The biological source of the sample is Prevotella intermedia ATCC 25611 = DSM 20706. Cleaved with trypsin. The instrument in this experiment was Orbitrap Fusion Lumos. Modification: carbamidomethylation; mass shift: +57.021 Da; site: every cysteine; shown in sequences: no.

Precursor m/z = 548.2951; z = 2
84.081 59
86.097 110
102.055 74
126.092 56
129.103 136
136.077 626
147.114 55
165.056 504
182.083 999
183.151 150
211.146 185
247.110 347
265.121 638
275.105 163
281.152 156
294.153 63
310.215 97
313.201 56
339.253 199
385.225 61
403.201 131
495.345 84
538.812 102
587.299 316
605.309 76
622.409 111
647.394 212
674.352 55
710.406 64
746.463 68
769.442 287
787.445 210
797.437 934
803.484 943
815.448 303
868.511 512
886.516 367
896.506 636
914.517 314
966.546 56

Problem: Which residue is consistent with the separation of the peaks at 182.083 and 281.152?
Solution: Gap of 99.069 observed, consistent with residue mass 99.068 for valine (V).

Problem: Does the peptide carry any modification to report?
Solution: No, nothing to report.

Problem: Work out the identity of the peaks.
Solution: y1 +Y (182.083), y2 +V (281.152), y5 +RPL (647.394), y6 +V (746.463), y7 +G (803.484), y8 +Y (966.546), b5 (605.309), b7 +PL (815.448), b8 +V (914.517), b2-H2O (275.105), b5-H2O (587.299), b5-H2O^2 (294.153), b7-H2O (797.437), b8-H2O (896.506), a1 (102.055), a2 (265.121), a8 (886.516), internal PL-CO (183.151), internal PL (211.146), internal PLV (310.215), internal GVR (313.201), imm. L/I (86.097), imm. Y (136.077)

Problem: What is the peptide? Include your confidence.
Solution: EYGVRPLVY (99%)

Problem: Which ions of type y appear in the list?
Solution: y1, y2, y5, y6, y7 and y8.

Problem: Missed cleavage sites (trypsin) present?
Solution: Missed sites: 0.